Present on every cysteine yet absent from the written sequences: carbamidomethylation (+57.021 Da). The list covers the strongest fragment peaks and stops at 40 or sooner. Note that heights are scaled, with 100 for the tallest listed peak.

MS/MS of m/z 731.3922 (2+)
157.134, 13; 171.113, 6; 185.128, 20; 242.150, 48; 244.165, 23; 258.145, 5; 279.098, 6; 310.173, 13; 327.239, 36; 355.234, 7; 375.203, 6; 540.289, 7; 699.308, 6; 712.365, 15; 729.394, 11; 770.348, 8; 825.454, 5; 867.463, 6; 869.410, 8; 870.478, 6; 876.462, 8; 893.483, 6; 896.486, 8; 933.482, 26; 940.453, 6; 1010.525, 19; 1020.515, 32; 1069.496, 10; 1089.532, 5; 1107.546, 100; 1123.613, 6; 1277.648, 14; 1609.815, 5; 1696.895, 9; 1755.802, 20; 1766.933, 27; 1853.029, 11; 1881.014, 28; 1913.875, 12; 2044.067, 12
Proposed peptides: {"LAGISSGFFD(-18.01)LQPK": "85%"}
Molecular formula: C69H104N16O19
Error: +2.4 ppm
Share of listed intensity explained: 60%
Bond coverage: 8 of 13
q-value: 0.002
Precursor neutral mass: 1460.770 Da
Stretches of unproven order: L1-A2, F9-Q12, P13-K14
Fragment annotation: a2 (157.134); internal GI (171.113); b2 (185.128); b3 (242.150); y2 (244.165); internal GIS (258.145); a4 (327.239); b4 (355.234); y6-NH3 (712.365); y6 (729.394); y7 (876.462); y8 (933.482); y9 (1020.515); y10-H2O (1089.532); y10 (1107.546); y12 (1277.648)

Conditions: Sample species: Arabidopsis thaliana. Roots labeled with 150 µM biotin for 1 h; streptavidin bead enrichment of biotinylated proteins, SDS-PAGE in-gel trypsin digest, C18 StageTip cleanup; nanoLC-MS/MS on Q Exactive HF, DDA top10 HCD. Protein cleavage by trypsin. Instrument for these spectra: Q Exactive HF. Where isotope peaks gave a fragment's charge, it was converted to its singly charged m/z.